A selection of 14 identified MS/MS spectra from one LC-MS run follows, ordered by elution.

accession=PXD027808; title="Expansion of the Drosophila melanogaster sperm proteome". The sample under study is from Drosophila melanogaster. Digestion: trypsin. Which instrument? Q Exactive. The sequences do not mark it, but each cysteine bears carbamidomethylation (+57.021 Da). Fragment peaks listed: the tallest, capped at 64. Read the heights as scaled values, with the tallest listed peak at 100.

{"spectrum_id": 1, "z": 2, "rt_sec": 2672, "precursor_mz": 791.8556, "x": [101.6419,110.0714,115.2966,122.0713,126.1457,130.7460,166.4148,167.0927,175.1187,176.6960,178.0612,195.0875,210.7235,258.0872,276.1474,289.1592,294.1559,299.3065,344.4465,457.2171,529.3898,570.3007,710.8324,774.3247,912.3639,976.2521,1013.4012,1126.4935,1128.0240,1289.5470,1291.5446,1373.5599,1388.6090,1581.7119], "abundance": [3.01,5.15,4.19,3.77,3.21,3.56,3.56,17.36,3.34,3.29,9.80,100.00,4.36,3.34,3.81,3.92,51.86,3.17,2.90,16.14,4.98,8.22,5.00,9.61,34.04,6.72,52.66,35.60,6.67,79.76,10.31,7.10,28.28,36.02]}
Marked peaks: 175.1187 y1 +R; 289.1592 y3 +GG; 912.3639 y8; 1013.4012 y9 +T; 1126.4935 y10 +L; 1289.5470 y11 +Y; 1388.6090 y12 +V; 195.0875 b2 +GH; 294.1559 b3 +V; 457.2171 b4 +Y; 570.3007 b5 +L; 276.1474 b3-18; 167.0927 a2; 110.0714 imm. H
Peptide candidates:
- GHVYLTGECNYGGR, confident, 99%
Elemental formula: C67H99N21O22S
Mass error: -1.8 ppm
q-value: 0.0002
Order not fixed by the main ion series: G1-H2, G7-Y11

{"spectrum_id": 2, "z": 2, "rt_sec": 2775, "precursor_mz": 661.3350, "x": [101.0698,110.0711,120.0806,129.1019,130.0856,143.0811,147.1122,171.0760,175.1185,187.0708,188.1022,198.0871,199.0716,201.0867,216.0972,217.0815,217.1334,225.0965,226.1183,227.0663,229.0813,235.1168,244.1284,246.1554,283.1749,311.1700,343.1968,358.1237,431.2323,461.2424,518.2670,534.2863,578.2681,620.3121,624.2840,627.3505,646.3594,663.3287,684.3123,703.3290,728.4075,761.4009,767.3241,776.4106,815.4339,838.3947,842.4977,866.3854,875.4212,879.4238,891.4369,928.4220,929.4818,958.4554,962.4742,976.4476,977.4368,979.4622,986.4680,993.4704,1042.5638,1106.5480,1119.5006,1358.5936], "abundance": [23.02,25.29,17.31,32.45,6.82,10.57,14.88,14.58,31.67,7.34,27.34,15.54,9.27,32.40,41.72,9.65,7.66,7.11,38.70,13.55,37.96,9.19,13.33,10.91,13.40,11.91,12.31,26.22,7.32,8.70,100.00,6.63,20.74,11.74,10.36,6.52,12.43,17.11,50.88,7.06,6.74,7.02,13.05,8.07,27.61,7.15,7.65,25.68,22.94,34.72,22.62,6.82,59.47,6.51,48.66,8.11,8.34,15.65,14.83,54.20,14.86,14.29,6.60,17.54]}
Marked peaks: 175.1185 y1 +R; 246.1554 y2 +A; 431.2323 y4 +NA; 578.2681 y5 +M[Oxidation]; 879.4238 y8 +STL; 993.4704 y9 +N; 1106.5480 y10 +L; 216.0972 b2 +NT; 891.4369 b8; 627.3505 y6-64; 815.4339 y8-64; 976.4476 y9-17; 1042.5638 y10-64; 198.0871 b2-18; 199.0716 b2-17; 311.1700 b3-18; 188.1022 a2
Peptide candidates:
- NTLNSTLM[Oxidation]NAAR, probable, 90%
Elemental formula: C52H92N18O20S
Mass error: +7.4 ppm
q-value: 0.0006
Order not fixed by the main ion series: N1-T2, S5-L7, N9-A10

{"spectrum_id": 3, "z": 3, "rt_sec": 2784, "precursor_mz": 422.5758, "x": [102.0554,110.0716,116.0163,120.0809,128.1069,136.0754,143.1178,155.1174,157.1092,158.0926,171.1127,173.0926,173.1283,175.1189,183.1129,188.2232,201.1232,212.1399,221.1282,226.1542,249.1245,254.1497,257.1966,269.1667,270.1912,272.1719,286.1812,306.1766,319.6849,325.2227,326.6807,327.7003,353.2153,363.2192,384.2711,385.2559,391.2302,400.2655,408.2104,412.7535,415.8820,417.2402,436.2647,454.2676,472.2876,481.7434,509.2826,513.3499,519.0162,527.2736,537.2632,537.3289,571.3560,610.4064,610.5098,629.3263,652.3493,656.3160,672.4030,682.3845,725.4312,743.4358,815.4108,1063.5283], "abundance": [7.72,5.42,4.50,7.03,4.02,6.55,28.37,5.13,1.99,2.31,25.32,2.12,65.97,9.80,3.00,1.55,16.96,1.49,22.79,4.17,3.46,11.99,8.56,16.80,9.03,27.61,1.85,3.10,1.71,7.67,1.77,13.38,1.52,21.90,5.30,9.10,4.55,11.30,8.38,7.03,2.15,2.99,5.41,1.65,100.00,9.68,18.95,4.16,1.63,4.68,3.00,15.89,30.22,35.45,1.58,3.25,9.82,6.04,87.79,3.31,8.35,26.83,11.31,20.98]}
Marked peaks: 175.1189 y1 +R; 272.1719 y2 +P; 400.2655 y3 +K; 513.3499 y4 +L; 610.4064 y5 +P; 270.1912 b2 +RL; 527.2736 b4 +PC; 656.3160 b5 +E; 157.1092 y1-18; 158.0926 y1-17; 102.0554 imm. E
Peptide candidates:
- RLPCEPLKPR, probable, 90%
Elemental formula: C55H96N18O14S
Mass error: -1.5 ppm
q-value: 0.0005
Order not fixed by the main ion series: R1-L2, P3-C4
Likely interfering peptide: VATVSLPR (2+, m/z 421.76): 171.1127 b2; 385.2559 y3; 472.2876 y4; 571.3560 y5; 672.4030 y6; 743.4358 y7

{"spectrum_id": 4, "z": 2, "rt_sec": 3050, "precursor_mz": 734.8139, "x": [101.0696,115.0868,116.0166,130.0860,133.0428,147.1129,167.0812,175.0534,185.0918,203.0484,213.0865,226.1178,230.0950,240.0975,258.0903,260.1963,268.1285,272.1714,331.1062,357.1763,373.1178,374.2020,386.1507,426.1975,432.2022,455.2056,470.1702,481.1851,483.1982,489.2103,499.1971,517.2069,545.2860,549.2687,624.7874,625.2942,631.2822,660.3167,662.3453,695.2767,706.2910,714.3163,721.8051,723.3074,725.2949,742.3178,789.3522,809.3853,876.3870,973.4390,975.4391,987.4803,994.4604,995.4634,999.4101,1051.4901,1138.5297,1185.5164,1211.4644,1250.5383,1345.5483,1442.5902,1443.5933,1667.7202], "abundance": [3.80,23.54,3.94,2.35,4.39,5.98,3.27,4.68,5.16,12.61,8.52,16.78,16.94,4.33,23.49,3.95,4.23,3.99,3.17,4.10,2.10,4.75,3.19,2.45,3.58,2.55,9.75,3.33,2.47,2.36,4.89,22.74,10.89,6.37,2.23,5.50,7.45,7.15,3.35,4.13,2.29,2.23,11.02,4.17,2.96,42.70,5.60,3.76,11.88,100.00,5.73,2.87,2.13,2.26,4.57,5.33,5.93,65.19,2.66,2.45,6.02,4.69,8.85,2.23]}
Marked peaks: 147.1129 y1 +K; 260.1963 y2 +I; 549.2687 y4 +CE; 662.3453 y5 +L; 809.3853 y6 +M[Oxidation]; 994.4604 y8 +GQ; 1051.4901 y9 +G; 1138.5297 y10 +S; 203.0484 b1 +[Acetyl]-C; 331.1062 b2 +Q; 130.0860 y1-17; 624.7874 y11-18^2; 175.0534 a1; 101.0696 imm. Q; 133.0428 imm. C(cam); 995.4634 y8 13C
Peptide candidates:
- [Acetyl]-CQSGGQM[Oxidation]LCEIK, probable, 90%
Elemental formula: C57H97N17O22S3
Mass error: -1.6 ppm
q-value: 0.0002
Order not fixed by the main ion series: G5-Q6, C9-E10

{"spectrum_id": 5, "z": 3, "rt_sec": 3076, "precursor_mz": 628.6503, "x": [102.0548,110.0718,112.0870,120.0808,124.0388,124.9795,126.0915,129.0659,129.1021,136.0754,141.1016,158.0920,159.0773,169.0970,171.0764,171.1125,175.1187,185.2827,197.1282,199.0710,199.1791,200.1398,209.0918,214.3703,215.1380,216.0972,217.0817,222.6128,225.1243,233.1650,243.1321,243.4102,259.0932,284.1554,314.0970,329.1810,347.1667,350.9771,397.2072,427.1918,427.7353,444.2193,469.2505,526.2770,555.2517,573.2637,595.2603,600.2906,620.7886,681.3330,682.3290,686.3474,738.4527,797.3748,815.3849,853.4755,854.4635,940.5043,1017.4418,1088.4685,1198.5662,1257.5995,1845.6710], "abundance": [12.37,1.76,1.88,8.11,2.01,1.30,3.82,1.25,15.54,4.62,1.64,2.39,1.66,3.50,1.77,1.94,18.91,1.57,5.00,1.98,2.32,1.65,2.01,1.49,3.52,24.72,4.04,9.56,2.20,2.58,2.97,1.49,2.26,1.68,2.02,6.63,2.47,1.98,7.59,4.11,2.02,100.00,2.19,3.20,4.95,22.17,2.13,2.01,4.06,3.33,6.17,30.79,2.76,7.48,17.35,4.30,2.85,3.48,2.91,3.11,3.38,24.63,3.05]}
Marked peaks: 175.1187 y1 +R; 347.1667 y3 +GD; 444.2193 y4 +P; 222.6128 y4^2; 573.2637 y5 +E; 686.3474 y6 +L; 815.3849 y7 +E; 216.0972 b2 +TN; 329.1810 b3 +I; 738.4527 b7; 853.4755 b8 +D; 940.5043 b9 +S; 158.0920 y1-17; 427.1918 y4-17; 555.2517 y5-18; 797.3748 y7-18; 199.0710 b2-17; 526.2770 b10-18^2; 141.1016 int PA-28; 169.0970 int PA; 215.1380 int EL-28; 217.0817 int SE; 225.1243 int EL-18; 243.1321 int EL; 259.0932 int EE; 397.2072 int PALD; 102.0548 imm. E; 112.0870 imm. R-17
Peptide candidates:
- TNIKPALDSEELEPGDR, confident, 99%
Elemental formula: C79H130N22O31
Mass error: +1.0 ppm
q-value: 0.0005
Order not fixed by the main ion series: T1-N2, K4-L7, G15-D16

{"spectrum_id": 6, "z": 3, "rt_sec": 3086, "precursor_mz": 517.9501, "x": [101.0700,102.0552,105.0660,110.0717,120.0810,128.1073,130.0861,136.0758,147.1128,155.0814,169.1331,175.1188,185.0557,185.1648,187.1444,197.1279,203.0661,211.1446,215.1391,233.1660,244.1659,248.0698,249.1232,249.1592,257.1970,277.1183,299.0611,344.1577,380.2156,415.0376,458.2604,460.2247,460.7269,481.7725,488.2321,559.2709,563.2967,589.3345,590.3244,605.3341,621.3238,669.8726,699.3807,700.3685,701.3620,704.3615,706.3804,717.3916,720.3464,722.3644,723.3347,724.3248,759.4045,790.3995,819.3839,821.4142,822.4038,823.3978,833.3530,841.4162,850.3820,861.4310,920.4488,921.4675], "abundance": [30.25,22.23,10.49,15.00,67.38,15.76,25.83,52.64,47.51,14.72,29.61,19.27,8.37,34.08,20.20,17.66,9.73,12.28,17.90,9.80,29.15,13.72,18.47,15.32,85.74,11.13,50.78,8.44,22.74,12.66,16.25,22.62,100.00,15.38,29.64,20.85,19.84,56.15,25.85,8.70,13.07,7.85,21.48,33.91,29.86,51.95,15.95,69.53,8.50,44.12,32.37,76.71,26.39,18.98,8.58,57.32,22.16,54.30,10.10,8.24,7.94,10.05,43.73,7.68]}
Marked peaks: 147.1128 y1 +K; 589.3345 y5; 717.3916 y6 +Q; 621.3238 b5; 722.3644 b6 +T; 130.0861 y1-17; 699.3807 y6-18; 700.3685 y6-17; 704.3615 b6-18; 344.1577 int QSQ; 101.0700 imm. Q; 102.0552 imm. E; 136.0758 imm. Y
Peptide candidates:
- KSYLETLQSQQVK, probable, 90%
Elemental formula: C68H114N18O23
Mass error: -1.3 ppm
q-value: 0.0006
Order not fixed by the main ion series: K1-E5, S9-V12

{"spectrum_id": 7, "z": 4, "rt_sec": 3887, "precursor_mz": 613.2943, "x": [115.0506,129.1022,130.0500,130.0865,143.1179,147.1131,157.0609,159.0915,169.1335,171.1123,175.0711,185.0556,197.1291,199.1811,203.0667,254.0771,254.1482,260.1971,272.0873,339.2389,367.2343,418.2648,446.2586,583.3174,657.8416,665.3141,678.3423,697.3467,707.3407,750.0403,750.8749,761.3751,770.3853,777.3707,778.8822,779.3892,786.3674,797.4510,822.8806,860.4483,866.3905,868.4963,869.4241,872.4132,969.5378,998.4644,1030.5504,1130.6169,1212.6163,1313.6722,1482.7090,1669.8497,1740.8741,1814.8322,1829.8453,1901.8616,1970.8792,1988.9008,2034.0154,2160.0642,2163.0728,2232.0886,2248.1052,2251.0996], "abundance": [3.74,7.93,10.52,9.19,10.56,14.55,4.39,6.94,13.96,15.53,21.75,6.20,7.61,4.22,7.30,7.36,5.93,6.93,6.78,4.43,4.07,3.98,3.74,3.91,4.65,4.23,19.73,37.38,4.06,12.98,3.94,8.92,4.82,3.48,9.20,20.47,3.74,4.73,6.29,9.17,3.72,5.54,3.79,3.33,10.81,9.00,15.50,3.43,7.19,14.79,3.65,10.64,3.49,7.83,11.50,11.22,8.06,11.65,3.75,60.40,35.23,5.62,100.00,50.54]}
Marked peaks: 147.1131 y1 +K; 260.1971 y2 +I; 418.2648 y4 +AS; 1482.7090 y12; 678.3423 y17^3; 697.3467 y18^3 +G; 2248.1052 y20 +SA; 750.0403 y20^3; 203.0667 b2 +DS; 822.8806 b15^2; 129.1022 y1-18; 130.0865 y1-17; 185.0556 b2-18; 272.0873 b3-18; 175.0711 a2
Peptide candidates:
- DSSAGPRPEAYREDLECVASIK, probable, 90%
Elemental formula: C102H164N30O38S
Mass error: -2.6 ppm
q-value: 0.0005
Order not fixed by the main ion series: D1-S2, S3-A4, P6-A10, Y11-L15, E16-V18, A19-S20
Likely interfering peptide: VALGWTNETATLHGELK (3+, m/z 613.99): 171.1123 b2; 446.2586 y4; 583.3174 y5; 797.4510 y7; 969.5378 y9; 1212.6163 y11; 1313.6722 y12; 1669.8497 y15

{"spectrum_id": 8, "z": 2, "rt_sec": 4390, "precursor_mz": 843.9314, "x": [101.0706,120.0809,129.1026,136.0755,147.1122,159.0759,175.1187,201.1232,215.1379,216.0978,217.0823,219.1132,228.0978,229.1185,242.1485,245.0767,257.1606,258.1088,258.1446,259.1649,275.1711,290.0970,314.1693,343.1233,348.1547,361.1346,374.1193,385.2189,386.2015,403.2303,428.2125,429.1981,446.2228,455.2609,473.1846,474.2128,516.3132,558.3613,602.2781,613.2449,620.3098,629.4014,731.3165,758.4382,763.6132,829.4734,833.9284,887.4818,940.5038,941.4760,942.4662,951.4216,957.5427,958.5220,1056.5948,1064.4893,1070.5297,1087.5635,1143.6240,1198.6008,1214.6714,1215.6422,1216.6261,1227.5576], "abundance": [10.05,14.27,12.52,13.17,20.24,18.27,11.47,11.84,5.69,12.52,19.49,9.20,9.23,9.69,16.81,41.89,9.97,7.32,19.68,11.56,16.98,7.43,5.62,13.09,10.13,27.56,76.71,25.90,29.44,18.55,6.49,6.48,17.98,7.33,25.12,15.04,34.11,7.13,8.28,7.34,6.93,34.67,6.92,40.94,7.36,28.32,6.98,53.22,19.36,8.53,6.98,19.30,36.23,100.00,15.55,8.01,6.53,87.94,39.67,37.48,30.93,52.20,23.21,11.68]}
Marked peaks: 147.1122 y1 +K; 558.3613 y5; 629.4014 y6 +A; 758.4382 y7 +E; 829.4734 y8 +A; 957.5427 y9 +Q; 1056.5948 y10 +V; 1143.6240 y11 +S; 1214.6714 y12 +A; 245.0767 b2 +DE; 374.1193 b3 +E; 473.1846 b4 +V; 129.1026 y1-18; 940.5038 y9-17; 613.2449 b6-18; 217.0823 a2; 258.1446 int VAS; 386.2015 int ASVQ; 428.2125 int VQAE; 429.1981 int EEVA; 101.0706 imm. Q
Peptide candidates:
- DEEVASVQAEAAQVLK, confident, 99%
Elemental formula: C71H119N19O28
Mass error: +0.6 ppm
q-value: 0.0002
Order not fixed by the main ion series: D1-E2, A12-L15
Likely interfering peptide: ASSDLQEAEELLQQK (2+, m/z 844.92): 159.0759 b2; 275.1711 y2; 361.1346 b4; 403.2303 y3; 516.3132 y4; 602.2781 b6; 731.3165 b7; 887.4818 y7; 958.5220 y8; 1087.5635 y9

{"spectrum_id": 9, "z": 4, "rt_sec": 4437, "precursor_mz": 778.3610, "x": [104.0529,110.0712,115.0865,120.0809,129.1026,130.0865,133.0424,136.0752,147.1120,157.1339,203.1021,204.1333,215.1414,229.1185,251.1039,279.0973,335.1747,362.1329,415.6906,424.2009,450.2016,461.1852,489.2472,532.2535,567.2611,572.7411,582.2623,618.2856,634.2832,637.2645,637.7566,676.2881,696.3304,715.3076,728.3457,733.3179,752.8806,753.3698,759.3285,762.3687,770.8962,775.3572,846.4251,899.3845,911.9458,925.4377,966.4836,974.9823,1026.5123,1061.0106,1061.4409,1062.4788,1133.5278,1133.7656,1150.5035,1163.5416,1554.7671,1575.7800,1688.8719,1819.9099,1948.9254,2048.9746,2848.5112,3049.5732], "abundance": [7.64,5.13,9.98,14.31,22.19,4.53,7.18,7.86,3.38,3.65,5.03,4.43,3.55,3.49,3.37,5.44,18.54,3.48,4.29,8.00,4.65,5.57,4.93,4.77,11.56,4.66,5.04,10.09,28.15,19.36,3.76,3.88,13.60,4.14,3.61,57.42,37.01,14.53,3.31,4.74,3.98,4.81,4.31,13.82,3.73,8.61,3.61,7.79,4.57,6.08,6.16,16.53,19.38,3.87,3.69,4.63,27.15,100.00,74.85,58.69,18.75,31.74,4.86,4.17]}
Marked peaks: 147.1120 y1 +K; 204.1333 y2 +G; 335.1747 y3 +M; 450.2016 y4 +D; 634.2832 y6 +PS; 762.3687 y7 +K; 925.4377 y8 +Y; 1163.5416 y10 +TH; 696.3304 y12^2 +DL; 752.8806 y13^2 +I; 1575.7800 y14 +A; 1688.8719 y15 +L; 1819.9099 y16 +M; 1948.9254 y17 +E; 974.9823 y17^2; 1061.0106 y19^2 +AT; 489.2472 b4; 618.2856 b5 +E; 733.3179 b6 +D; 415.6906 b7^2 +P; 1061.4409 b9 +CA; 2048.9746 b18; 129.1026 y1-18; 130.0865 y1-17; 966.4836 y17-17^2; 715.3076 b6-18; 572.7411 b10-18^2; 637.2645 b11-18^2; 637.7566 b11-17^2; 759.3285 b13-18^2; 229.1185 int ID; 104.0529 imm. M; 110.0712 imm. H; 133.0424 imm. C(cam); 136.0752 imm. Y
Peptide candidates:
- KSCLEDPCATEMLAIDLTHYKPSDMGK, confident, 99%
Elemental formula: C131H212N34O45S4
Mass error: -2.6 ppm
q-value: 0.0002
Order not fixed by the main ion series: K1-L4, D16-L17, P22-S23

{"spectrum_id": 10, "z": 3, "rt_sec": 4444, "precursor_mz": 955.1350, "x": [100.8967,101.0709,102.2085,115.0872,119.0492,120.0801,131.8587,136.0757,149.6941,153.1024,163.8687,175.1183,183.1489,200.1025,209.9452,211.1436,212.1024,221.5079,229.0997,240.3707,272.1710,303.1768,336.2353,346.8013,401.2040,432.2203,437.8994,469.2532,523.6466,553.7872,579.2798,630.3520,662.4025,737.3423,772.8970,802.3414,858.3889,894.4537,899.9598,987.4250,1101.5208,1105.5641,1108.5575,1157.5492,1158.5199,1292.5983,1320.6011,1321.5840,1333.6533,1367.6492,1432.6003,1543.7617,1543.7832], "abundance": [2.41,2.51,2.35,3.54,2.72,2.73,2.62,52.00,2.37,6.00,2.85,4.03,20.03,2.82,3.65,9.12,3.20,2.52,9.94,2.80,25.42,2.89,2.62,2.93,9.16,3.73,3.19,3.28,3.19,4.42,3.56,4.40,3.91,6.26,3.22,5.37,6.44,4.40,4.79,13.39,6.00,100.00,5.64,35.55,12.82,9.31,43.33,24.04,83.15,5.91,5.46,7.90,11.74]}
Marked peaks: 175.1183 y1 +R; 303.1768 y2 +Q; 432.2203 y3 +E; 630.3520 y5 +VV; 894.4537 y7 +YT; 1105.5641 y9 +PN; 1333.6533 y11 +PM; 1543.7832 y13 +PL; 858.3889 b7; 987.4250 b8 +E; 1157.5492 b10 +IG; 579.2798 b10^2; 1320.6011 b11 +Y; 1292.5983 a11; 183.1489 int PL-28; 211.1436 int PL; 212.1024 int PN; 229.0997 int PM; 101.0709 imm. Q; 136.0757 imm. Y
Peptide candidates:
- RQIEESDEIGYPLPMPNYTVVEQR, probable, 90%
Elemental formula: C125H195N33O42S
Mass error: -0.9 ppm
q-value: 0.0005
Order not fixed by the main ion series: R1-D7, I9-G10, P12-L13, P14-M15, P16-N17, Y18-T19

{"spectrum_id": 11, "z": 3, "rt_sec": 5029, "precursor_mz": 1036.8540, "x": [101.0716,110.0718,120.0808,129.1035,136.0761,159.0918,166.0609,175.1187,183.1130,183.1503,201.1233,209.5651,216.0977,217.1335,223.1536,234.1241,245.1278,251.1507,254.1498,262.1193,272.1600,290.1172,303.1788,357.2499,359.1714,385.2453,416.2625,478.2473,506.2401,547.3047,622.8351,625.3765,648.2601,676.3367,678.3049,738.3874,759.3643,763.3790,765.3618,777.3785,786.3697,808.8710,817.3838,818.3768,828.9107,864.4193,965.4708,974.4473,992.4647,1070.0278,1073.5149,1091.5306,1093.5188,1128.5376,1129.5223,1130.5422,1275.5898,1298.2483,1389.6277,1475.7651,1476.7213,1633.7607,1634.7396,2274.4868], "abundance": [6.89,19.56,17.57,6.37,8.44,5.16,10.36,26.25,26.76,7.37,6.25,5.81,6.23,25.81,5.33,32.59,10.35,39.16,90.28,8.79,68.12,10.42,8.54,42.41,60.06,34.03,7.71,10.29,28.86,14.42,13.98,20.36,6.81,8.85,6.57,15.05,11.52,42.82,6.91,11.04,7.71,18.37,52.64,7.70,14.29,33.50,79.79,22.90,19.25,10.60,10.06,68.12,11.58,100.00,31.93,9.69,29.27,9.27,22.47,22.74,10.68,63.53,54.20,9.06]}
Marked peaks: 175.1187 y1 +R; 303.1788 y2 +Q; 416.2625 y3 +L; 547.3047 y4 +M; 676.3367 y5 +E; 763.3790 y6 +S; 864.4193 y7 +T; 965.4708 y8 +T; 1128.5376 y9 +Y; 1275.5898 y10 +F; 1389.6277 y11 +N; 1633.7607 y13 +PF; 817.3838 y13^2; 201.1233 b2 +LS; 272.1600 b3 +A; 385.2453 b4 +L; 1475.7651 b14; 738.3874 b14^2; 808.8710 y13-17^2; 183.1130 b2-18; 254.1498 b3-18; 622.8351 b12-18^2; 357.2499 a4; 216.0977 int TN; 217.1335 int PF-28; 234.1241 int FN-28; 245.1278 int PF; 262.1193 int FN; 359.1714 int PFN; 506.2401 int PFNF; 678.3049 int PSDKYS; 101.0716 imm. Q; 120.0808 imm. F; 136.0761 imm. Y
Peptide candidates:
- LSALPSDKYSVTNVPFNFYTTSEMLQR, confident, 99%
Elemental formula: C140H214N34O44S
Mass error: +4.1 ppm
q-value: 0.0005
Order not fixed by the main ion series: L1-S2, P5-V14, P15-F16

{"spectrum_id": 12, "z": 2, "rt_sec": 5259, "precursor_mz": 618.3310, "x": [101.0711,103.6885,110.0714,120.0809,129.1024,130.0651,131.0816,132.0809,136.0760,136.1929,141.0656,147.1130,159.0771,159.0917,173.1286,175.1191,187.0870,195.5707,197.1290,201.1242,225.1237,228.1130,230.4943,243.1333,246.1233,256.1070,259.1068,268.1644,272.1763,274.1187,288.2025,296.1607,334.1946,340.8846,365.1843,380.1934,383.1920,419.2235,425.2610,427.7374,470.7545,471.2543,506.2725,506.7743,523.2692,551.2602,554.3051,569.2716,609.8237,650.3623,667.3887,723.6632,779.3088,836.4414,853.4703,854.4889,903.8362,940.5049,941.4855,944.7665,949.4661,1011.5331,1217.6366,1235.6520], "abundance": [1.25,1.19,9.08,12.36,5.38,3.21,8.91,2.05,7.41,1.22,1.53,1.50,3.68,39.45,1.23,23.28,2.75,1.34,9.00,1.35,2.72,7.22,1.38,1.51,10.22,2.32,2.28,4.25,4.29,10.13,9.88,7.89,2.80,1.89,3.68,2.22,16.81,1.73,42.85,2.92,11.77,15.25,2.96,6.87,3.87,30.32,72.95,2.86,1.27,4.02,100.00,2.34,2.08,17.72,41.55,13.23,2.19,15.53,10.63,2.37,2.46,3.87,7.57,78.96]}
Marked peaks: 175.1191 y1 +R; 288.2025 y2 +L; 425.2610 y3 +H; 554.3051 y4 +E; 667.3887 y5 +L; 334.1946 y5^2; 853.4703 y6 +W; 940.5049 y7 +S; 470.7545 y7^2; 1011.5331 y8 +A; 506.2725 y8^2; 225.1237 b2 +[Gln->pyro-Glu]-QL; 296.1607 b3 +A; 383.1920 b4 +S; 569.2716 b5 +W; 650.3623 y5-17; 836.4414 y6-17; 365.1843 b4-18; 551.2602 b5-18; 197.1290 a2; 268.1644 a3; 609.8237 parent-17^2; 1235.6520 parent; 131.0816 int AS-28; 141.0656 int AS-18; 159.0771 int AS; 243.1333 int LE; 246.1233 int SW-28; 256.1070 int SW-18; 274.1187 int SW; 380.1934 int LEH; 101.0711 imm. Q; 110.0714 imm. H; 159.0917 imm. W
Peptide candidates:
- [Gln->pyro-Glu]-QLASWLEHLR, confident, 99%
Elemental formula: C57H86N16O15
Mass error: +1.3 ppm
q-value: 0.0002
Order not fixed by the main ion series: Q1-L2

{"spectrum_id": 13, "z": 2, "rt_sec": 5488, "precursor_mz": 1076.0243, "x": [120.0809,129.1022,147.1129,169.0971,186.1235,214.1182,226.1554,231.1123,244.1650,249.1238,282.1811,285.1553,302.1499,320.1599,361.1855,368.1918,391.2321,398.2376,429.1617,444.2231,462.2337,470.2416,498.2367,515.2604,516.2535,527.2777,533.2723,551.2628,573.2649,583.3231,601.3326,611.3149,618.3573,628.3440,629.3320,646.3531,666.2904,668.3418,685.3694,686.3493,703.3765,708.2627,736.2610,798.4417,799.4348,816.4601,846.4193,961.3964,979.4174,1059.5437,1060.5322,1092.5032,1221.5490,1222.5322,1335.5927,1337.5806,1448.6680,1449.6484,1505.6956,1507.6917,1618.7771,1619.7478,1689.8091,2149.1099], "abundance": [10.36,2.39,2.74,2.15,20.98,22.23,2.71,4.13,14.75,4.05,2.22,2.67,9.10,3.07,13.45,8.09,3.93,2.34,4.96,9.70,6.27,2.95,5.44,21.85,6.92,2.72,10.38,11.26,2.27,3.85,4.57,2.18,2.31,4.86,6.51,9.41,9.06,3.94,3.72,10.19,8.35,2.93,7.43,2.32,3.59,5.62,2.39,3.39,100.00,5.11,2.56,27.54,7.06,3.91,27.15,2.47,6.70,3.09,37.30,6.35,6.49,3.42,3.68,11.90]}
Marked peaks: 147.1129 y1 +K; 244.1650 y2 +P; 391.2321 y3 +F; 551.2628 y4 +C; 666.2904 y5 +D; 979.4174 y8 +PTD; 1092.5032 y9 +L; 1221.5490 y10 +E; 1335.5927 y11 +N; 1448.6680 y12 +L; 1505.6956 y13 +G; 1618.7771 y14 +L; 1689.8091 y15 +A; 214.1182 b2 +NV; 361.1855 b3 +F; 462.2337 b4 +T; 533.2723 b5 +A; 646.3531 b6 +L; 703.3765 b7 +G; 816.4601 b8 +L; 1059.5437 b10 +NE; 129.1022 y1-18; 226.1554 y2-18; 961.3964 y8-18; 444.2231 b4-18; 515.2604 b5-18; 628.3440 b6-18; 629.3320 b6-17; 685.3694 b7-18; 686.3493 b7-17; 798.4417 b8-18; 799.4348 b8-17; 186.1235 a2; 618.3573 a6; 231.1123 int FT-18; 249.1238 int FT; 285.1553 int GLN; 302.1499 int FTA-18; 320.1599 int FTA; 398.2376 int LGLN; 429.1617 int PTDD; 736.2610 int PTDDCF; 120.0809 imm. F
Peptide candidates:
- NVFTALGLNELPTDDCFPK, confident, 99%
Elemental formula: C96H147N23O31S
Mass error: -0.6 ppm
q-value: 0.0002
Order not fixed by the main ion series: N1-V2, P12-D14

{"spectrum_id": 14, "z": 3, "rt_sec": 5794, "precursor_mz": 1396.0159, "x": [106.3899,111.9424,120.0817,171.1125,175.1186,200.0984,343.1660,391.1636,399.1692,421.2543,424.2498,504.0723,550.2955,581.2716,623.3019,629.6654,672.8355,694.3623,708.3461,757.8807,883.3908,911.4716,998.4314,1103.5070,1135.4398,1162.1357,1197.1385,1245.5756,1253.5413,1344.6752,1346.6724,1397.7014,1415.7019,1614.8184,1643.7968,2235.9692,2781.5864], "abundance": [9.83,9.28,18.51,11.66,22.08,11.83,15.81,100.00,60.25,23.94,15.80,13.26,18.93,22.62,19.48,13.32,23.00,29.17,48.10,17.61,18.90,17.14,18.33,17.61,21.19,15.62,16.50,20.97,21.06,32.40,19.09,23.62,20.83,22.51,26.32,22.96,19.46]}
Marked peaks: 175.1186 y1 +R; 421.2543 y3 +FV; 550.2955 y4 +E; 883.3908 y7 +EGM[Oxidation]; 998.4314 y8 +D; 1103.5070 b9; 1245.5756 b11 +AA; 623.3019 b11^2; 1344.6752 b12 +V; 672.8355 b12^2; 1415.7019 b13 +A; 708.3461 b13^2; 757.8807 b14^2 +V; 1397.7014 b13-18; 1643.7968 b31-17^2; 171.1125 int AV; 120.0817 imm. F
Peptide candidates:
- VFHNIDTEFAAVAVVGVGLEGIGFNELEM[Oxidation]LDEGM[Oxidation]EFVR, probable, 90%
Elemental formula: C187H285N45O60S2
Mass error: +4.4 ppm
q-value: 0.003
Order not fixed by the main ion series: V1-F9, V15-L30, E32-M34, F36-V37